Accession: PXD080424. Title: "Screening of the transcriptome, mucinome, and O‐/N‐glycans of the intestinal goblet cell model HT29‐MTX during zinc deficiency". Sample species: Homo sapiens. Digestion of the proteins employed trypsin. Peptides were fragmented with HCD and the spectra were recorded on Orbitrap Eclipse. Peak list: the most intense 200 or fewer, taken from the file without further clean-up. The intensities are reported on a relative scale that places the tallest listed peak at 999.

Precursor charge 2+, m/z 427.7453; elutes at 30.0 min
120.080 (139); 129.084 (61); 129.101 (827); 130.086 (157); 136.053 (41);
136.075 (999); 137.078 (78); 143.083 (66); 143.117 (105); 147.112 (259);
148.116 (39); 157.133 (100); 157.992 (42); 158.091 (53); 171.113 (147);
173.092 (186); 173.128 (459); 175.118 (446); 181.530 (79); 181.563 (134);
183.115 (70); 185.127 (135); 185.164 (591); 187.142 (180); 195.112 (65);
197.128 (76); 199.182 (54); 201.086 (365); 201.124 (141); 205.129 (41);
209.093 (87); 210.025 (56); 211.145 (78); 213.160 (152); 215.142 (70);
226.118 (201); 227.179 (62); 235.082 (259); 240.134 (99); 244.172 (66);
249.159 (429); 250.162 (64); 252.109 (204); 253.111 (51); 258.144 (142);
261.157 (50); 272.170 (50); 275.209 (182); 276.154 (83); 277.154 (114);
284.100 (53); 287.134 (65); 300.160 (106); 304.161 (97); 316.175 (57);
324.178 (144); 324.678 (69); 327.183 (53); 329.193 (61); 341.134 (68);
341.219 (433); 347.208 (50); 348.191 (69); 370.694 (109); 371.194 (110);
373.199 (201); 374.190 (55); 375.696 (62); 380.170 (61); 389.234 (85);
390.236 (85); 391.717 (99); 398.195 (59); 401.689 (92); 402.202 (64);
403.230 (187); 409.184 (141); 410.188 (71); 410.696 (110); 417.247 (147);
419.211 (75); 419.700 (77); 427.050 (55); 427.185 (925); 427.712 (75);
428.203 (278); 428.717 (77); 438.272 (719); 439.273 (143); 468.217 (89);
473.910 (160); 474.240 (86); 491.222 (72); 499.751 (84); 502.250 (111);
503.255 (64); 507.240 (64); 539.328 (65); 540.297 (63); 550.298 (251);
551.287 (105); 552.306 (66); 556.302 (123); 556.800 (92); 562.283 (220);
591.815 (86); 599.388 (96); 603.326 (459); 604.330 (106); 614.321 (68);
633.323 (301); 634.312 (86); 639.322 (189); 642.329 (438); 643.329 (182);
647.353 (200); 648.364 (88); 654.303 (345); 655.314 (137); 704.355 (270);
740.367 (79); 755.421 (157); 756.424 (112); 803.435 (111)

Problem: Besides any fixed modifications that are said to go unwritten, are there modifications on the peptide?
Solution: No, none.

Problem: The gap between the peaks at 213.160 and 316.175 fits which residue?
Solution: The gap is 103.015, which matches cysteine (C), residue mass 103.009.

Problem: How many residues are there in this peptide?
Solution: Peptide length = 8 residues.

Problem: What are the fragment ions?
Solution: 147.112: y1, 341.219: y3, 438.272: y4, 539.328: y5, 642.329: y6, 755.421: y7, 213.160: b2, 316.175: b3, 129.101: y1-H2O, 130.086: y1-NH3, 261.157: y5-H2O 2+, 185.164: a2, 148.116: y1 isotope, 439.273: y4 isotope, 643.329: y6 isotope, 756.424: y7 isotope

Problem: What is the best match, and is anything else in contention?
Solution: VLCTPPPK, 0.99

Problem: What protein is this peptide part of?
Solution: Membrane cofactor protein (CD46, P15529), residues 160 to 167.

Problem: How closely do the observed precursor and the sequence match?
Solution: Compared with the calculated m/z (427.7439), the error amounts to +3.4 ppm.

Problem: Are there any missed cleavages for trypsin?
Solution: No missed cleavages.